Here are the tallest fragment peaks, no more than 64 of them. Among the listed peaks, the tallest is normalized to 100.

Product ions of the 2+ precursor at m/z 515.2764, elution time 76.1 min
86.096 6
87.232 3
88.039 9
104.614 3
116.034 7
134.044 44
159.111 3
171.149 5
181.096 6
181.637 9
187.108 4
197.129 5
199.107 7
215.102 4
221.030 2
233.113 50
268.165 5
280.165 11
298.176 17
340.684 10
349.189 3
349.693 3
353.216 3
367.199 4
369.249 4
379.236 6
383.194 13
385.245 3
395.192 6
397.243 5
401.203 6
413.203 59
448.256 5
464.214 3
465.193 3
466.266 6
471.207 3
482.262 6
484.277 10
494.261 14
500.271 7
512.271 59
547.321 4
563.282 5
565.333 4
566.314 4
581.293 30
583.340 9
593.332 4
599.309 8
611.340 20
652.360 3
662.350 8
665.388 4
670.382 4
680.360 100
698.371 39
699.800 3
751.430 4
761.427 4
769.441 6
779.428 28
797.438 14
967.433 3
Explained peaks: imm(D) 88.039, y1-H2O+ 116.034, y1+ 134.044, internal-VS-CO 159.111, internal-PT-H2O 181.096, internal-VS 187.108, b2+ 197.129, internal-PT 199.107, y2-H2O+ 215.102, y2+ 233.113, b3-H2O+ 280.165, b3+ 298.176, a4+ 369.249, b4-H2O+ 379.236, internal-VSVV 385.245, b4+ 397.243, y4-H2O+ 401.203, internal-PTVD 413.203, a5+ 484.277, b5-H2O+ 494.261, y5-H2O+ 500.271, b5+ 512.271, a6+ 583.340, b6-H2O+ 593.332, b6+ 611.340, b7-H2O+ 680.360, b7+ 698.371, a8+ 769.441, b8-H2O+ 779.428, b8+ 797.438
ID: VPTVDVSVVD, confident
PTMs: none
Calculated monoisotopic mass: 1028.5390 Da
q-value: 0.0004
Observed mass: 1028.538 Da
Peptide ends: one end was not made by the enzyme
Residues whose order the peaks leave open: V1-P2

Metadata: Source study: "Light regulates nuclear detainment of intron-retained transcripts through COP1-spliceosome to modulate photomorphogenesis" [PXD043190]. Species of origin: Arabidopsis thaliana. Sample conditions: genotype: DCS2 overexpression (YFP tag); treatment: immunoprecipitation bait DCS2 (YFP tag). enzyme=trypsin. Note that the data were acquired on Orbitrap Fusion with HCD fragmentation.